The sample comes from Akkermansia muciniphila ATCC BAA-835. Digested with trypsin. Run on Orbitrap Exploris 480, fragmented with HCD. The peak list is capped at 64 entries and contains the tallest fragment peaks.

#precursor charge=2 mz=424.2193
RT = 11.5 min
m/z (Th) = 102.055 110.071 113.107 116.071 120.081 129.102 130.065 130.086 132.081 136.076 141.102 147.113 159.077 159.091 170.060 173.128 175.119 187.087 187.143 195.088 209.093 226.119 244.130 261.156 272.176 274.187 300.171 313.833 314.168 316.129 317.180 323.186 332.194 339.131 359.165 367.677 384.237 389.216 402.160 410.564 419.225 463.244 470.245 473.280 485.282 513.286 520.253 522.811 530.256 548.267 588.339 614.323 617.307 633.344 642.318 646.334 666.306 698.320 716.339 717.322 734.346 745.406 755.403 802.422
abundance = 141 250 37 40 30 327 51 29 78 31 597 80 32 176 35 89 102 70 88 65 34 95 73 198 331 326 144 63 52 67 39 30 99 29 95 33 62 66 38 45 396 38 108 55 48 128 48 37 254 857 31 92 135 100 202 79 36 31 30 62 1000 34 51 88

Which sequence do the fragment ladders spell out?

The precursor at m/z 424.2193 with charge 2+ has a neutral mass of 846.424 Da.

Beginning at water plus a proton (19.018), read the y ions from the C-terminus:
y1 147.113: +128.095 = K
y2 261.156: +114.043 = N
y3 332.194: +71.038 = A
y4 419.225: +87.031 = S
y5 548.267: +129.042 = E
y6 734.346: +186.079 = W
Spacing between the final y ion and MH+: 113.09 = L/I

Peptide: IWESANK | calculated mass: 846.424 Da. The ladders do not distinguish L from I.

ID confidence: very high
Matched peaks: 734.35 -> y6 | 548.27 -> y5 | 419.23 -> y4 | 272.18 -> a2 | 129.10 -> y1-H2O | 530.26 -> y5-H2O | 261.16 -> y2 | 159.09 -> imm(W) | 300.17 -> b2 | 102.06 -> imm(E) | 332.19 -> y3 | 359.17 -> y6-NH3 2+ | 147.11 -> y1 | 244.13 -> y2-NH3 | 316.13 -> WE internal | 717.32 -> y6-NH3 | 402.16 -> ESAN internal | 367.68 -> y6 2+ | 159.08 -> SA internal | 716.34 -> y6-H2O | 130.09 -> y1-NH3
Likely also present: RLNEEIHGKPMDVR, charge 4, m/z 424.23; its peaks: 175.12 -> y1 | 274.19 -> y2 | 384.24 -> b3 | 389.22 -> y3 | 520.25 -> y4 | 617.31 -> y5 | 642.32 -> b5 | 745.41 -> y6 | 755.40 -> b6 | 802.42 -> y7